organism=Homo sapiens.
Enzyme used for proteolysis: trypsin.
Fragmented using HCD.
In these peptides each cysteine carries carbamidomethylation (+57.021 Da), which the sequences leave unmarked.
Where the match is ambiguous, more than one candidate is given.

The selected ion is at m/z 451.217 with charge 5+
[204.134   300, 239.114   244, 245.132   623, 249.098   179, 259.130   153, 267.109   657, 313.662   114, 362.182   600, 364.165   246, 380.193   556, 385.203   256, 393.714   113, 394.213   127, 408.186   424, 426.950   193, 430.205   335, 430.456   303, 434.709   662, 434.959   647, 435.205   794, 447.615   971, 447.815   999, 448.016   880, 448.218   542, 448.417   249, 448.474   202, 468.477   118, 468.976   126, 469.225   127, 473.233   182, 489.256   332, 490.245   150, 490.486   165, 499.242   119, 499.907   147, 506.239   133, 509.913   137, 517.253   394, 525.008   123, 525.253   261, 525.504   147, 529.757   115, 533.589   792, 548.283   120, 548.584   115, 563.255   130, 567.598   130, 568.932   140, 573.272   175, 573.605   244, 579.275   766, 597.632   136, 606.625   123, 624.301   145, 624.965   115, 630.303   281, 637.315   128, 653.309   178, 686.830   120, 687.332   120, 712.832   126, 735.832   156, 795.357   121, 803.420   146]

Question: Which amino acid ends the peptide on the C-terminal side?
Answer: That is lysine (K).

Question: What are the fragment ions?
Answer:
y2 204.134
a2 239.114
b2-H2O 249.098
b4²⁺ 259.130
b2 267.109
b3-H2O 362.182
y3 364.165
b3 380.193
y4 435.205
precursor-H2O⁵⁺ 447.615
precursor-NH3⁵⁺ 447.815
precursor-NH3⁵⁺ 13C 448.016
precursor-NH3⁵⁺ 13C2 448.218
precursor-NH3⁵⁺ 13C3 448.417
a4 489.256
b4-H2O 499.242
y12³⁺ 499.907
b4 517.253
y13³⁺ 533.589
y5 548.283
b13³⁺ 568.932
y14³⁺ 579.275
b14³⁺ 606.625
y15³⁺ 624.965
b15³⁺ 630.303

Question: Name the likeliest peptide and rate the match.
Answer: HEIHHTGERRYQCLACGK
Conf.: 99%

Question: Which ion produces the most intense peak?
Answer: That's precursor-NH3⁵⁺ at m/z 447.815, in other words the whole peptide after loss of ammonia.

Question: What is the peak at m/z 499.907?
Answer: You are looking at y12³⁺ at m/z 499.907, which corresponds to the last 12 residues (GERRYQCLACGK), charge 3+.

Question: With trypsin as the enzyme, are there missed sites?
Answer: Yes; the enzyme missed 2, after R9 and R10.

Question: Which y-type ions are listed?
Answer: y2, y3, y4, y5, y12, y13, y14 and y15.